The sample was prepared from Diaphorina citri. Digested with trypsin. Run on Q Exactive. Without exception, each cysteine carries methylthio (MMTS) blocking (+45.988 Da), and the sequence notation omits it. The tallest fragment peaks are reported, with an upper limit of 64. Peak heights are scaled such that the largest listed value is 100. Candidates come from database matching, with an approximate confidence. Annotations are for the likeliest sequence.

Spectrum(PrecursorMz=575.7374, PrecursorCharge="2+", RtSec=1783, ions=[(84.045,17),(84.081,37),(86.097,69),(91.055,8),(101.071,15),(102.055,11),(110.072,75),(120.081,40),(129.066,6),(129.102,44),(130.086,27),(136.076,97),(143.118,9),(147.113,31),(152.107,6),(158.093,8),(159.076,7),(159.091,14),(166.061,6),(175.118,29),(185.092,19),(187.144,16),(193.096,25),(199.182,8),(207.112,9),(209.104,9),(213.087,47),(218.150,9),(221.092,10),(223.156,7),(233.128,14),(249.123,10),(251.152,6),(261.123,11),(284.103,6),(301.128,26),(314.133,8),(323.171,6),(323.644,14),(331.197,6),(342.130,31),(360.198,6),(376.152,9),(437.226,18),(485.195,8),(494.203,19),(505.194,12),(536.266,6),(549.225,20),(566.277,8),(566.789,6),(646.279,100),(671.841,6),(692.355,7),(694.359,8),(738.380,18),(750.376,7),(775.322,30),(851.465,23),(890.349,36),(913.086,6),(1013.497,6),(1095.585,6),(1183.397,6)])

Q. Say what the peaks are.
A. 175.118 is y1, 549.225 is y4, 646.279 is y5, 323.644 is y5++, 775.322 is y6, 890.349 is y7, 494.203 is y8++, 261.123 is b2, 376.152 is b3, 505.194 is b4, 158.093 is y1-NH3, 485.195 is y8-H2O++, 233.128 is a2, 323.171 is internal PPQ, 342.130 is internal PDE, 84.045 is imm E-H2O, 101.071 is imm Q, 102.055 is imm E, 136.076 is imm Y

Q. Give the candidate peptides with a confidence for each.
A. YPDEPPQCR, high

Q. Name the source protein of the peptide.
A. Ubiquitin-conjugating enzyme E2 variant 2-like (LOC103505008, A0A1S3CUX3), residues 33 to 41; it is shared, with other genes numbering 1.

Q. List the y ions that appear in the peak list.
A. y1, y4, y5, y6, y7 and y8.